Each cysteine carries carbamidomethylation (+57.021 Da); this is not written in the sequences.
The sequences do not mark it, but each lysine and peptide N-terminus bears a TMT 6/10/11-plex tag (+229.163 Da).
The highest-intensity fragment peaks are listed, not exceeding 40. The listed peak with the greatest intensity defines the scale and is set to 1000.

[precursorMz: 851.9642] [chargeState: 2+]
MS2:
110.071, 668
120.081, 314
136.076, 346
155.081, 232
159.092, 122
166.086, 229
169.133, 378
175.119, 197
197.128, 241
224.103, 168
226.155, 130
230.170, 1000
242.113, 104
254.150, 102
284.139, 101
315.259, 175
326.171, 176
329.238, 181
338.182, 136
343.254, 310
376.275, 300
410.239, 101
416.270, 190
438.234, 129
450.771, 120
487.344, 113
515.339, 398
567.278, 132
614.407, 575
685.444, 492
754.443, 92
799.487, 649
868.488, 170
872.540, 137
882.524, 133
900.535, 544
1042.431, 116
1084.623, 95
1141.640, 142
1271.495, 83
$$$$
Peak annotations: y1 = 166.086; b1 = 329.238; b2 = 416.270; b3 = 515.339; b4 = 614.407; b5 = 685.444; b6 = 799.487; b7 = 900.535; b9 = 1084.623; b10 = 1141.640; b7-H2O = 882.524; a3 = 487.344; a7 = 872.540; int. GP = 155.081; int. PV-CO = 169.133; int. PV = 197.128; int. PSG-H2O = 224.103; int. PSG = 242.113; int. GPV = 254.150; int. PVE = 326.171; int. PSGPV = 438.234; int. PSGPVE = 567.278; immonium F = 120.081; whole tag = 230.170
Candidate: VSVVANTPSGPVEAF
How sure: 99%
Alternative assignments: nothing close
Modifications: only the fixed ones; Calculated monoisotopic mass: 1701.9140 Da; Precursor error: -0.1 ppm; Bond coverage: 10 of 14; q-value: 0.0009; Precursor neutral mass: 1701.914 Da; Peptide ends: one end was not made by the enzyme

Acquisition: The specimen is from Homo sapiens. Sample conditions: material: esophageal biopsy; multiplexed: Barrett's esophagus, paired adjacent normal and non-Barrett's control biopsies. Digestion was done with trypsin. The data come from Q Exactive HF-X. Fragment peaks have been charge-reduced to 1+ wherever their charge could be determined.